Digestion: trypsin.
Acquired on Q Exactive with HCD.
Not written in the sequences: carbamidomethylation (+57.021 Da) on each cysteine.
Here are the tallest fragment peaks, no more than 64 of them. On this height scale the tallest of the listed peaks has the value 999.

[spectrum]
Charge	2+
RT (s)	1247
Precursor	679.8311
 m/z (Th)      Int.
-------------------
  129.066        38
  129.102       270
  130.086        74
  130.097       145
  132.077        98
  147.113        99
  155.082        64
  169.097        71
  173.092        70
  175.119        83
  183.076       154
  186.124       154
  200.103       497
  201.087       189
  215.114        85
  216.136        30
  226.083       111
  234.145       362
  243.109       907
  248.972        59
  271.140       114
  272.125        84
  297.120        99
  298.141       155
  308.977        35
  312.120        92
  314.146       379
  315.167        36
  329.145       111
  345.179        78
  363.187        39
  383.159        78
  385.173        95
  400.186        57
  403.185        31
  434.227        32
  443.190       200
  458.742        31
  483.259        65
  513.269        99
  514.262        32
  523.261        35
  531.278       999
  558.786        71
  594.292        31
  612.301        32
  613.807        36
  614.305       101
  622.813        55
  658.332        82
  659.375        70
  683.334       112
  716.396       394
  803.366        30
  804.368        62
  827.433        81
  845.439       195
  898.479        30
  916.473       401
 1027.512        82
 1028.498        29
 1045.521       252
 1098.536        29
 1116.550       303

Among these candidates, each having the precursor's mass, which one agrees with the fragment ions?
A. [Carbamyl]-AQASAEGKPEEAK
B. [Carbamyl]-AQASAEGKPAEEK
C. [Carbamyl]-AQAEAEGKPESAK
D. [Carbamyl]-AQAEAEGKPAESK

Answer D: [Carbamyl]-AQAEAEGKPAESK. The counts of b and y ions that match are 8 for A, 8 for B, 16 for C and 18 for D.

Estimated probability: 85%
Assignments: 129.102 y1-H2O | 130.086 y1-NH3 | 147.113 y1 | 169.097 internal PA | 173.092 internal AE-CO | 183.076 internal AE-H2O | 186.124 internal GK | 200.103 internal QA | 201.087 internal AE | 215.114 a2 | 216.136 y2-H2O | 226.083 b2-NH3 | 234.145 y2 | 243.109 b2 | 272.125 internal AEA | 297.120 b3-NH3 | 298.141 internal PAE | 314.146 b3 | 315.167 internal EGK | 329.145 internal QAE | 345.179 y3-H2O | 363.187 y3 | 385.173 internal PAES | 400.186 internal QAEA | 434.227 y4 | 443.190 b4 | 458.742 y9^2 | 513.269 y5-H2O | 514.262 y10-H2O^2 | 523.261 y10^2 | 531.278 y5 | 558.786 y11^2 | 613.807 y12-H2O^2 | 614.305 y12-NH3^2 | 622.813 y12^2 | 659.375 y6 | 716.396 y7 | 827.433 y8-H2O | 845.439 y8 | 916.473 y9 | 1027.512 y10-H2O | 1028.498 y10-NH3 | 1045.521 y10 | 1098.536 y11-H2O | 1116.550 y11